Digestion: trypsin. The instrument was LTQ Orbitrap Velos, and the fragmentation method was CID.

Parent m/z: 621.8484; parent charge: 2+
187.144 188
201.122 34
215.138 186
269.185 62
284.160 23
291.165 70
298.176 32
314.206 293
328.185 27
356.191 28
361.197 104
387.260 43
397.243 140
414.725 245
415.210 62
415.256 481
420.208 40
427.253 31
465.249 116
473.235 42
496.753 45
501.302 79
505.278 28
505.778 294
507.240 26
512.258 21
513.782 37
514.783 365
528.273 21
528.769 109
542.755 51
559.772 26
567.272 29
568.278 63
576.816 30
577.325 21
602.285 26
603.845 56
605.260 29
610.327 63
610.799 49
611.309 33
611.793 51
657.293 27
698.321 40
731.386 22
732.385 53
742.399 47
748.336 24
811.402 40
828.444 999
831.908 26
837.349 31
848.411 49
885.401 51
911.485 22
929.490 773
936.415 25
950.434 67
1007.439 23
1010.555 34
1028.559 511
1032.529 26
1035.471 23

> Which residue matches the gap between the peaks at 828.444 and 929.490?
The peaks are 101.046 apart, matching threonine (T) with residue mass 101.048.

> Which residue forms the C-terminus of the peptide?
Lysine, symbol K.

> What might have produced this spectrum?
TLVTPTQ(deam)PLGSK (prob. 0.98)

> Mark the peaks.
187.14 [a2] | 201.12 [internal-VT] | 215.14 [b2] | 291.17 [y3] | 298.18 [internal-VTP] | 314.21 [b3] | 387.26 [a4] | 397.24 [b4-H2O] | 414.73 [y8 2+] | 415.26 [b4] | 465.25 [y9 2+] | 501.30 [y5] | 505.78 [y10-H2O 2+] | 514.78 [y10 2+] | 731.39 [y7] | 742.40 [b7] | 828.44 [y8] | 911.49 [y9-H2O] | 929.49 [y9] | 1010.56 [y10-H2O] | 1028.56 [y10]

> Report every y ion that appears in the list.
y3, y5, y7, y8, y9 and y10.